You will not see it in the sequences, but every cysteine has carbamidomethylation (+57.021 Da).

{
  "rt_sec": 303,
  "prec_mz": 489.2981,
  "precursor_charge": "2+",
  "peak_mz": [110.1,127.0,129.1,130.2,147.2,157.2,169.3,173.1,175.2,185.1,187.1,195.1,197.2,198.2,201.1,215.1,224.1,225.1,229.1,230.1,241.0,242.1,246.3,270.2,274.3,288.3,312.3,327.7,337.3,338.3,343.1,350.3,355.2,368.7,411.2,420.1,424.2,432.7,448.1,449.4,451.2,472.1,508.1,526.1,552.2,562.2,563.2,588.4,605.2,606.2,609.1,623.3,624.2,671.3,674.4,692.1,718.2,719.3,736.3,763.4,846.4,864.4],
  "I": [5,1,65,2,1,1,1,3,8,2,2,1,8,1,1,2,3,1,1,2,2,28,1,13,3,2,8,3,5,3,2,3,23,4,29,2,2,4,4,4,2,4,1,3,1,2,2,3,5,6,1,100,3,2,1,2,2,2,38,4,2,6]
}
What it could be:
1) LKIPDHVR [50%]
2) LKLPDHVR [50%]
The I/L forms fit the peaks equally well.
Precursor neutral mass: 976.582 Da
Matched peaks for the leading candidate:
ion	m/z
y5	623.3
y6	736.3
y3	411.2
b2	242.1
b3	355.2
y3-H2O++	197.2
y1	175.2
y5++	312.3
y5-NH3	606.2
y7	864.4
y5-H2O	605.2
b3-H2O	337.3
H immonium	110.1
y6++	368.7
y7++	432.7
y4	526.1
y5 M+1	624.2
b2-H2O	224.1

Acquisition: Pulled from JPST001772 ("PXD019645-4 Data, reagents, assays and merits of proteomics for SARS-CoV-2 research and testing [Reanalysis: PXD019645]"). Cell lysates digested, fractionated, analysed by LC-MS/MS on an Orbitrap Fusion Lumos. Digestion of the proteins employed trypsin. Instrument for these spectra: Orbitrap Fusion Lumos. Expect fragment mass errors of up to 0.5 m/z.